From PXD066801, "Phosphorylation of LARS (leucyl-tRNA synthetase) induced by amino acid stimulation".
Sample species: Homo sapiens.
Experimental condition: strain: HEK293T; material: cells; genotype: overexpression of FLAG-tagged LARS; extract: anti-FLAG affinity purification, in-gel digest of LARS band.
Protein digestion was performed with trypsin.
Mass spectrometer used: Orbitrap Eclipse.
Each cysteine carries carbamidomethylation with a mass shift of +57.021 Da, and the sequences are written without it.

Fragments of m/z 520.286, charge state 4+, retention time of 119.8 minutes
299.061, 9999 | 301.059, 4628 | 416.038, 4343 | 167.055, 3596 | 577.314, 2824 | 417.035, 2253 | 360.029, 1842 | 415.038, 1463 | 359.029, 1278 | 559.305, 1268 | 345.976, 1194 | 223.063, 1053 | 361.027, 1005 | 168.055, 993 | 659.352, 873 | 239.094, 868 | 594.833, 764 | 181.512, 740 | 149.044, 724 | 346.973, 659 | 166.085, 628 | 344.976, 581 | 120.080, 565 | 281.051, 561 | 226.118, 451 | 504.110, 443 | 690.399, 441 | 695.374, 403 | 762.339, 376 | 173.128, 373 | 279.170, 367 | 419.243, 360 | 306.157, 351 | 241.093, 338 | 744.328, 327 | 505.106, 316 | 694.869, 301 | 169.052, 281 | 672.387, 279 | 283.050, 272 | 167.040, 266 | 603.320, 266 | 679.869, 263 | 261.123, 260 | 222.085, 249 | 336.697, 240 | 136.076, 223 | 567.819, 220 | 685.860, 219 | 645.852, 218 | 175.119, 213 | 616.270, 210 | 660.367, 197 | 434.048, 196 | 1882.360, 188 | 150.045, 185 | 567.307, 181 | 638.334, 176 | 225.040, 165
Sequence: SPHTKPWIGLAEALGTLMR
Estimated probability: 90%
Monoisotopic mass: 2077.1143 Da | Matched intensity: 16% | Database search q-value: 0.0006 | Protein match: D-3-phosphoglycerate dehydrogenase (PHGDH, O43175) | Protein positions: 326-344 | Termini: one end was not made by the enzyme | Order not shown by the fragments: S1-L10, G15-T16
Marked peaks: y5 577.314, b10²⁺ 559.305, b12²⁺ 659.352, b11²⁺ 594.833, y6 690.399, b13²⁺ iso1 695.374, y3 419.243, y2 306.157, b13²⁺ 694.869, y6-H2O 672.387, y6-H2O²⁺ 336.697, b13-H2O²⁺ 685.860, y1 175.119